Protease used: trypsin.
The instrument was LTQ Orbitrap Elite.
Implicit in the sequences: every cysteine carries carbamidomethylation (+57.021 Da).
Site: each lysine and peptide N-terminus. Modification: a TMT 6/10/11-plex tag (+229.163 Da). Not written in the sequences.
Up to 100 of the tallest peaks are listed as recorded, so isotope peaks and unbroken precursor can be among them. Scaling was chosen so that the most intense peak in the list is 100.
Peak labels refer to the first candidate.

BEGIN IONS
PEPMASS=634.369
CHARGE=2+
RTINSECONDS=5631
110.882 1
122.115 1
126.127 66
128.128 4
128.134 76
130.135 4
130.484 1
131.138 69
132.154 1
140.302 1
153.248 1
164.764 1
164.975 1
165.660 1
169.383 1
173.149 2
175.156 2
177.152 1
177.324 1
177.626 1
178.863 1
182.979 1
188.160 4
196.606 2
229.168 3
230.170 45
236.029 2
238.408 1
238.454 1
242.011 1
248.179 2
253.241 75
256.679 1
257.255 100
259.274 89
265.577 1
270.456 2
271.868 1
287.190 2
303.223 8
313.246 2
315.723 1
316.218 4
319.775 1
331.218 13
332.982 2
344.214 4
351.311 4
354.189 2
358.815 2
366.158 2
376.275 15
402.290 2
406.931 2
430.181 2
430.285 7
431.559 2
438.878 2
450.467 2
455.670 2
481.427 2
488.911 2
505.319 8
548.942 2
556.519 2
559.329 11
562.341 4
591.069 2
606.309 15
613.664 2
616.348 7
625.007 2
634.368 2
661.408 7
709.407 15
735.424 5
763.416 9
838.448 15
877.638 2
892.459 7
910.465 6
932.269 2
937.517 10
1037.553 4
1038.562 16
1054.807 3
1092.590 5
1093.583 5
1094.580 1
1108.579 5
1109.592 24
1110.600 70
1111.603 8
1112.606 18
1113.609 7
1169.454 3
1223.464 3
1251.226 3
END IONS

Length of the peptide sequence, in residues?
Residue count: 7.

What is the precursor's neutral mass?
Result 1266.723 Da; calc: (m/z − 1.00728) × 2.

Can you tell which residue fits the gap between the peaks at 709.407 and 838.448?
Measured gap 129.041 versus residue mass 129.043: a match to glutamate (E).

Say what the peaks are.
y(1) 376.275, y(2) 505.319, y(4) 709.407, y(5) 838.448, y(6) 937.517, b(1) 331.218, b(2) 430.285, b(3) 559.329, b(4) 616.348, b(5) 763.416, b(6) 892.459, a(1) 303.223, a(2) 402.290, a(5) 735.424, prec++ 634.368, intact tag 230.170, reporter ion 126.127, reporter ion 128.128, reporter ion 128.134, reporter ion 130.135, reporter ion 131.138

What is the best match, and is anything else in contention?
1) TVEGFEK (0.98)